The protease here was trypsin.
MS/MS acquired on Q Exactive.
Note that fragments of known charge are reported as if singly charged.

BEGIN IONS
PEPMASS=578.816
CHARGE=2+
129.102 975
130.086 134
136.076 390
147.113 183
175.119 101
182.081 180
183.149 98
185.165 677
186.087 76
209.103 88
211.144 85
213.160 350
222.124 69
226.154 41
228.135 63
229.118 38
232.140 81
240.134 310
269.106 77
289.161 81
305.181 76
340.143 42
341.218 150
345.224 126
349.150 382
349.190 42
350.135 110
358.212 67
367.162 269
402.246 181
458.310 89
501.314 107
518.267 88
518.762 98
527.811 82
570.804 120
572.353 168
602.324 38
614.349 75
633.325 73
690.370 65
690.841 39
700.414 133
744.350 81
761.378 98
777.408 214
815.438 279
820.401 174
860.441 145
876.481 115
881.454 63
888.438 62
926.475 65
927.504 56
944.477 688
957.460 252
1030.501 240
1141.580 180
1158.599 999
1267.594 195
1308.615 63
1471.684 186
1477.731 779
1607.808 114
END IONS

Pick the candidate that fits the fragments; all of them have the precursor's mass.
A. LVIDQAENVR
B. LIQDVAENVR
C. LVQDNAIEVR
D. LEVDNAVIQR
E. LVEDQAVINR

(E)
b and y ions matched in the spectrum: 3 for A, 1 for B, 4 for C, 3 for D and 9 for E.

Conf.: 90%
Annotation:
m/z 175.119: y1
m/z 185.165: a2
m/z 213.160: b2
m/z 289.161: y2
m/z 402.246: y3
m/z 501.314: y4
m/z 572.353: y5
m/z 700.414: y6
m/z 815.438: y7
m/z 926.475: y8-H2O
m/z 944.477: y8